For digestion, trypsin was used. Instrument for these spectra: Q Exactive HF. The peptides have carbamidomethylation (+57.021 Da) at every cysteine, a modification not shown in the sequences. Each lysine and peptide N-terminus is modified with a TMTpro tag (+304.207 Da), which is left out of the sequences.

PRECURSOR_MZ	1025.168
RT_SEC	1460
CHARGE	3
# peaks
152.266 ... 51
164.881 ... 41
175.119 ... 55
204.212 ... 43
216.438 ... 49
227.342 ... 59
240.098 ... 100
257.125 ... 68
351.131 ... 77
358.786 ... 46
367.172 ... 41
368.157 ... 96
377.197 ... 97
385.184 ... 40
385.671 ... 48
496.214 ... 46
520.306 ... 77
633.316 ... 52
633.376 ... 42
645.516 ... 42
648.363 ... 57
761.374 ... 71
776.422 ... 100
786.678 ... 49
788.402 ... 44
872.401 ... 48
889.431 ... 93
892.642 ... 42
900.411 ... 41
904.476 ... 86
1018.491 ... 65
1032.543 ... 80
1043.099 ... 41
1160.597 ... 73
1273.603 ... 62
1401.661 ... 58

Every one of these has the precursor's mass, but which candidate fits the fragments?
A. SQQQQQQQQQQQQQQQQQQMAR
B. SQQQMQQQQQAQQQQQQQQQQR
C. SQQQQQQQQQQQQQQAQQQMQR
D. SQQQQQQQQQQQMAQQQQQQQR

SQQQQQQQQQQQQQQQQQQMAR (A). Totals of matched b and y ions: 13 for A, 4 for B, 10 for C and 9 for D.

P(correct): 99%
Interpreted peaks: 776.42 b4 | 377.20 y3 | 889.43 y7 | 904.48 b5 | 1032.54 b6 | 520.31 b2 | 1160.60 b7 | 761.37 y6 | 257.13 int(QQ) | 1273.60 y10 | 1401.66 y11 | 648.36 b3 | 175.12 y1 | 633.32 y5 | 872.40 y7-NH3 | 385.18 int(QQQ)